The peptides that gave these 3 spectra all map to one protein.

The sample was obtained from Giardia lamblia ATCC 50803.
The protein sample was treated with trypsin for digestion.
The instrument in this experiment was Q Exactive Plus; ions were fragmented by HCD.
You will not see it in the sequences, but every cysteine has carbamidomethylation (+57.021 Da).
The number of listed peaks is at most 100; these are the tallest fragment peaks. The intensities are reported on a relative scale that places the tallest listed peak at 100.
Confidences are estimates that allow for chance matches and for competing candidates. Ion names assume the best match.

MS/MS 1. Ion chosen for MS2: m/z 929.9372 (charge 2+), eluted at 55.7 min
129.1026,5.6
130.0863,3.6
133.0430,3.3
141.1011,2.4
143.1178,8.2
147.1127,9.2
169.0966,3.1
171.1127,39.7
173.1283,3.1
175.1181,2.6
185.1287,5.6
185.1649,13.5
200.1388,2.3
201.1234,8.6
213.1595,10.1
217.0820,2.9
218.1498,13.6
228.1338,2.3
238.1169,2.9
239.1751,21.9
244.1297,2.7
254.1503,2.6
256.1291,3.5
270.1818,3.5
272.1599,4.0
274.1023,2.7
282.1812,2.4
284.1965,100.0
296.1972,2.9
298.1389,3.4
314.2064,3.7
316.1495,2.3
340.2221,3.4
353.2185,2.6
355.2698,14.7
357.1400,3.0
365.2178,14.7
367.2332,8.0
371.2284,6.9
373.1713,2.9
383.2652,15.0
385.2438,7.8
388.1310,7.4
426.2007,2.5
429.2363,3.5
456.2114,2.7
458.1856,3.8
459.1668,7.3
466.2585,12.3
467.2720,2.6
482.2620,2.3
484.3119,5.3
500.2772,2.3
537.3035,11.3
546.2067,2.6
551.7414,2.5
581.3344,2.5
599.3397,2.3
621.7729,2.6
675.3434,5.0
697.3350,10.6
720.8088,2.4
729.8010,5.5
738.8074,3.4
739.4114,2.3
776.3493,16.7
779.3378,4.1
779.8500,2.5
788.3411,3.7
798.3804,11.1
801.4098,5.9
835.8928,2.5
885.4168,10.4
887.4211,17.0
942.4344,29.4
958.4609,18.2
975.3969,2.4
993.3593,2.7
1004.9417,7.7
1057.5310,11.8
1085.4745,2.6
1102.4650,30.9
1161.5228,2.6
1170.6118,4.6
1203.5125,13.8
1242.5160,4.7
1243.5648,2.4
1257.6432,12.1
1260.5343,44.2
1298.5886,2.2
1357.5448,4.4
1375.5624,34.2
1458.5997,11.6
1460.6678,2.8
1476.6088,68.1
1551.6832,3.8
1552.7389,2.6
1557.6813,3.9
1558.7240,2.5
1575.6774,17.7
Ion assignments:
mz,ion
129.1026,y1-H2O
130.0863,y1-NH3
133.0430,immonium C(cam)
143.1178,a2
147.1127,y1
171.1127,b2
185.1287,int. AI
185.1649,int. IV-CO
200.1388,y2-H2O
201.1234,y2-NH3
213.1595,int. IV
217.0820,int. TD
218.1498,y2
274.1023,int. TDG
284.1965,b3
296.1972,int. IVT-H2O
298.1389,int. VTD-H2O
314.2064,int. IVT
316.1495,int. VTD
355.2698,a4
365.2178,y3
373.1713,int. VTDG
383.2652,b4
385.2438,int. AIVT
429.2363,int. IVTD
484.3119,b5
537.3035,y5
551.7414,y10^2
581.3344,b6-H2O
599.3397,b6
697.3350,y6
729.8010,y14-H2O^2
738.8074,y14^2
779.3378,y15-H2O^2
788.3411,y15^2
798.3804,y7
885.4168,y8
942.4344,y9
1102.4650,y10
1203.5125,y11
1242.5160,y12-H2O
1260.5343,y12
1357.5448,y13-H2O
1375.5624,y13
1458.5997,y14-H2O
1476.6088,y14
1575.6774,y15
Candidate peptides:
1) VAIVTDGTCGSTCATFAK [firm]

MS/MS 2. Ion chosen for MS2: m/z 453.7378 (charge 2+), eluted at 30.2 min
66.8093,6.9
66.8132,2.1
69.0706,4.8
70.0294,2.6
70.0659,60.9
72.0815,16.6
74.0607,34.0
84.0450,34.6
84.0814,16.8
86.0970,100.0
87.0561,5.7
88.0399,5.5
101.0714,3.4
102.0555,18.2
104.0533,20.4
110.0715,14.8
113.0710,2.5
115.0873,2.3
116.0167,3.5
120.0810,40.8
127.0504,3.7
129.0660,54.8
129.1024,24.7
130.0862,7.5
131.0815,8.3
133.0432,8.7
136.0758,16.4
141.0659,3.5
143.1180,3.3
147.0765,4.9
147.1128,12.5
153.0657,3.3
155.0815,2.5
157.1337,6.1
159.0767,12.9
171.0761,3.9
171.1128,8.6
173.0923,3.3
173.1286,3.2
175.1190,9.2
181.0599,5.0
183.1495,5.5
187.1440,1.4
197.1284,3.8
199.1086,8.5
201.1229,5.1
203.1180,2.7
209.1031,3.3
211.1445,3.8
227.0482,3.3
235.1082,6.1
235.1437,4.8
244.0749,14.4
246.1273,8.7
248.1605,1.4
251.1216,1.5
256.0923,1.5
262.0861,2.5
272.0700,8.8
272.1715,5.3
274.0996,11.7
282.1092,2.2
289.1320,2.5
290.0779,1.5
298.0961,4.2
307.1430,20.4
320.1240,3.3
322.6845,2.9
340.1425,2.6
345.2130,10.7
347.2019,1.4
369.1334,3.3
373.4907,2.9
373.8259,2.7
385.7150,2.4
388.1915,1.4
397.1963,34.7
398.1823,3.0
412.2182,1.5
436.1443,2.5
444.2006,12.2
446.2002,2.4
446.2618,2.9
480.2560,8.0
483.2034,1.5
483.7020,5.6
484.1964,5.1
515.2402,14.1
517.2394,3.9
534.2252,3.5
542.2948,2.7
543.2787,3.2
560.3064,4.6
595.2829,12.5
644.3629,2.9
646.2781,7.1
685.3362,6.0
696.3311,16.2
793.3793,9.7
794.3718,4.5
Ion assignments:
mz,ion
70.0659,immonium P
74.0607,immonium T
86.0970,immonium L/I
88.0399,immonium D
136.0758,immonium Y
175.1190,y1
183.1495,a2
211.1445,b2
388.1915,y7-H2O^2
397.1963,y7^2
480.2560,y4
595.2829,y5
696.3311,y6
793.3793,y7
Candidate peptides:
1) IPTDAYAR [firm]
Likely co-fragmented peptide: CIKPADINTPTK (3+, m/z 453.24): y1 147.1128, y2 248.1605, y3 345.2130, y4 446.2618, y5 560.3064, b6 685.3362

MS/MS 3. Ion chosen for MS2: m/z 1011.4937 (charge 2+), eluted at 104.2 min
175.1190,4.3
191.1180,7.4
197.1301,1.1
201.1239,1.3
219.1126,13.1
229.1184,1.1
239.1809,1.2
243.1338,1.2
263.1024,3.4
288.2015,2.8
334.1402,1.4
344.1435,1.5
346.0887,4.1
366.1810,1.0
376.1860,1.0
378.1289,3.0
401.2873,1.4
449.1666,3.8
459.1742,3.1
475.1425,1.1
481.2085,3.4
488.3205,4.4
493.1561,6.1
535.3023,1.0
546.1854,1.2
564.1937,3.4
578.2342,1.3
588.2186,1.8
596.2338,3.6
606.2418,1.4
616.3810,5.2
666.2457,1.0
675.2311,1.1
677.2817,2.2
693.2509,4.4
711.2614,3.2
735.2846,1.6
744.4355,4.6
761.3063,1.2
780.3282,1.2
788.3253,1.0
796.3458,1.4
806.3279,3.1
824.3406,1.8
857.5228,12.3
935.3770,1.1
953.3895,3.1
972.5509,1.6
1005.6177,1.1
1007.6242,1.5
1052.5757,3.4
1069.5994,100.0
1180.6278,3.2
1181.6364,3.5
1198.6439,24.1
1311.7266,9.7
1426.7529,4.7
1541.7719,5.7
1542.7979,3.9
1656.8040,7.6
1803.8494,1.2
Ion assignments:
mz,ion
175.1190,y1
191.1180,a2
201.1239,int. SL
219.1126,b2
229.1184,int. DL
243.1338,int. LE
263.1024,int. FD
288.2015,y2
334.1402,int. AFD
344.1435,int. DDL
346.0887,int. DDD
366.1810,b3
378.1289,int. FDD
401.2873,y3
449.1666,int. AFDD
459.1742,int. DDDL
481.2085,b4
488.3205,y4
493.1561,int. FDDD
535.3023,y9^2
596.2338,b5
616.3810,y5
693.2509,b6-H2O
711.2614,b6
744.4355,y6
796.3458,a7
806.3279,b7-H2O
824.3406,b7
857.5228,y7
935.3770,b8-H2O
953.3895,b8
972.5509,y8
1052.5757,y9-NH3
1069.5994,y9
1180.6278,y10-H2O
1181.6364,y10-H2O 13C
1198.6439,y10
1311.7266,y11
1426.7529,y12
1541.7719,y13
1656.8040,y14
Candidate peptides:
1) FAFDDDLEPDLQQSLLR [firm]

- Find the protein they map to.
  Uncharacterized protein (GL50803_0016507, A8BA49, Giardia intestinalis).

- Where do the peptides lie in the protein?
  FAFDDDLEPDLQQSLLR (528-544), VAIVTDGTCGSTCATFAK (558-575), IPTDAYAR (645-652).

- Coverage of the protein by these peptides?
  A total of 43 of 875 residues (5%).